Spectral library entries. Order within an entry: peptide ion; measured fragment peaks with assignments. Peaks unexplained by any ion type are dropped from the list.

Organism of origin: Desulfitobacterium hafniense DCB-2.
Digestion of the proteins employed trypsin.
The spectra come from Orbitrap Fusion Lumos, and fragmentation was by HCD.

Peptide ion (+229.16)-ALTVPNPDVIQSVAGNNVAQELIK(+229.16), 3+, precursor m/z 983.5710
{184.109, 2.4%} (internal PN-CO)
{185.093, 2.1%} (internal PD-CO)
{198.088, 5.6%} (internal QS-H2O)
{200.104, 2.3%} (internal AQ)
{212.104, 21.4%} (internal PN)
{213.088, 25.5%} (internal PD)
{216.099, 2.3%} (internal QS)
{230.171, 15.5%} (cleaved tag)
{242.150, 3.5%} (internal IQ)
{286.115, 2.4%} (internal GNN)
{301.208, 6.0%} (b(1))
{311.172, 7.1%} (internal VPN)
{312.156, 14.3%} (internal PDV)
{329.146, 2.8%} (internal AQE)
{329.183, 2.4%} (internal IQS)
{357.153, 2.2%} (internal AGNN)
{376.277, 37.7%} (y(1))
{386.298, 2.7%} (a(2))
{414.293, 10.3%} (b(2))
{424.184, 24.2%} (internal PNPD)
{425.241, 2.9%} (internal PDVI)
{487.345, 2.1%} (a(3))
{489.362, 18.5%} (y(2))
{497.330, 7.1%} (b(3)-H2O)
{515.341, 35.4%} (b(3))
{523.253, 5.9%} (internal PNPDV)
{586.414, 11.7%} (a(4))
{596.399, 17.4%} (b(4)-H2O)
{602.446, 16.1%} (y(3))
{614.410, 100.0%} (b(4))
{713.478, 2.7%} (y(4)-H2O)
{731.489, 13.5%} (y(4))
{797.510, 4.5%} (a(6))
{825.505, 44.8%} (b(6))
{842.522, 3.2%} (y(5)-NH3)
{859.547, 11.9%} (y(5))
{930.584, 23.9%} (y(6))
{1029.653, 6.1%} (y(7))
{1037.585, 26.0%} (b(8))
{1136.654, 17.8%} (b(9))
{1143.695, 4.2%} (y(8))
{1249.736, 8.4%} (b(10))
{1257.738, 2.6%} (y(9))
{1314.759, 8.6%} (y(10))
{1368.771, 2.3%} (y(11)-NH3)
{1385.797, 8.2%} (y(11))
Reliability: 99%

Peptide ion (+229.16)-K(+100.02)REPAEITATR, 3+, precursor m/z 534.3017
{102.055, 16.5%} (E immonium)
{112.087, 14.3%} (R-NH3 immonium)
{158.093, 29.8%} (y(1)-NH3)
{169.098, 11.3%} (internal PA)
{173.093, 8.5%} (internal TA)
{175.120, 90.8%} (y(1))
{230.171, 44.0%} (cleaved tag)
{259.141, 22.6%} (y(2)-NH3)
{298.141, 17.6%} (internal EPA)
{307.696, 42.7%} (b(2)++)
{330.179, 8.7%} (y(3)-NH3)
{347.205, 11.3%} (y(3))
{372.218, 22.9%} (b(3)++)
{448.252, 28.6%} (y(4))
{456.263, 11.0%} (b(5)++)
{458.283, 47.3%} (b(1))
{520.784, 54.7%} (b(6)++)
{561.337, 45.6%} (y(5))
{577.327, 16.7%} (b(7)++)
{577.828, 19.5%} (b(7)++ isotope)
{597.358, 35.5%} (b(2)-NH3)
{618.846, 21.0%} (b(8)-H2O++)
{627.851, 32.1%} (b(8)++)
{663.368, 30.6%} (b(9)++)
{672.376, 19.7%} (y(6)-H2O)
{690.380, 27.9%} (y(6))
{726.400, 40.5%} (b(3)-NH3)
{761.417, 26.0%} (y(7))
{858.470, 100.0%} (y(8))
{987.513, 18.2%} (y(9))
{1023.532, 9.4%} (b(6)-NH3)
Reliability: 90%

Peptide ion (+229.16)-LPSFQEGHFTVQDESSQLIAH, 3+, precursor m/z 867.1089
{101.071, 6.6%} (Q immonium)
{110.072, 100.0%} (H immonium)
{120.081, 17.4%} (F immonium)
{156.077, 94.9%} (y(1))
{167.093, 12.9%} (internal GH-CO)
{195.088, 7.4%} (internal GH)
{209.104, 14.4%} (y(2)-H2O)
{216.099, 5.4%} (internal SQ)
{217.083, 4.8%} (internal ES)
{227.115, 47.0%} (y(2))
{230.171, 57.3%} (cleaved tag)
{244.094, 3.9%} (internal QD)
{245.078, 5.6%} (internal DE)
{257.141, 5.5%} (internal HF-CO)
{285.136, 5.7%} (internal HF)
{315.261, 25.5%} (a(1))
{329.183, 4.9%} (internal TVQ)
{340.199, 6.1%} (y(3))
{343.162, 4.2%} (internal VQD)
{343.256, 54.5%} (b(1))
{373.137, 8.0%} (internal QDE)
{509.330, 5.5%} (b(3)-H2O)
{527.342, 18.5%} (b(3))
{563.300, 33.9%} (b(8)++)
{636.834, 14.6%} (b(9)++)
{646.416, 8.3%} (a(4))
{674.410, 15.9%} (b(4))
{678.354, 31.9%} (b(10)-H2O++)
{687.359, 24.4%} (b(10)++)
{727.886, 10.7%} (b(11)-H2O++)
{736.893, 8.8%} (b(11)++)
{774.473, 4.6%} (a(5))
{800.921, 7.0%} (b(12)++)
{802.469, 20.1%} (b(5))
{849.930, 5.1%} (b(13)-NH3++)
{858.436, 19.6%} (b(13)++)
{903.517, 7.1%} (a(6))
{922.958, 5.8%} (b(14)++)
{923.459, 7.4%} (b(14)++ isotope)
{931.511, 38.5%} (b(6))
{988.533, 72.1%} (b(7))
{1065.514, 5.5%} (b(17)-NH3++)
{1097.597, 4.4%} (a(8))
{1125.593, 13.9%} (b(8))
{1272.660, 5.4%} (b(9))
Reliability: 99%

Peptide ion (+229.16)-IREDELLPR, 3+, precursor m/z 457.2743
{102.055, 18.1%} (E immonium)
{112.087, 10.1%} (R-NH3 immonium)
{158.093, 18.1%} (y(1)-NH3)
{175.120, 66.9%} (y(1))
{230.171, 69.9%} (cleaved tag)
{250.182, 15.6%} (b(2)++)
{255.146, 75.8%} (y(2)-NH3)
{272.173, 66.5%} (y(2))
{314.705, 6.3%} (b(3)++)
{315.261, 14.8%} (a(1))
{343.256, 29.2%} (b(1))
{372.218, 100.0%} (b(4)++)
{385.257, 36.6%} (y(3))
{436.740, 80.5%} (b(5)++)
{482.331, 21.7%} (b(2)-NH3)
{493.282, 32.8%} (b(6)++)
{498.342, 47.0%} (y(4))
{549.823, 17.6%} (b(7)++)
{609.375, 11.0%} (y(5)-H2O)
{611.374, 14.4%} (b(3)-NH3)
{627.385, 50.6%} (y(5))
{726.401, 27.9%} (b(4)-NH3)
{742.411, 12.1%} (y(6))
{743.421, 12.3%} (b(4))
{855.444, 26.4%} (b(5)-NH3)
{871.455, 12.8%} (y(7))
{872.468, 22.7%} (b(5))
{968.528, 6.2%} (b(6)-NH3)
{985.553, 15.7%} (b(6))
{1010.529, 7.3%} (y(8)-NH3)
Reliability: 99%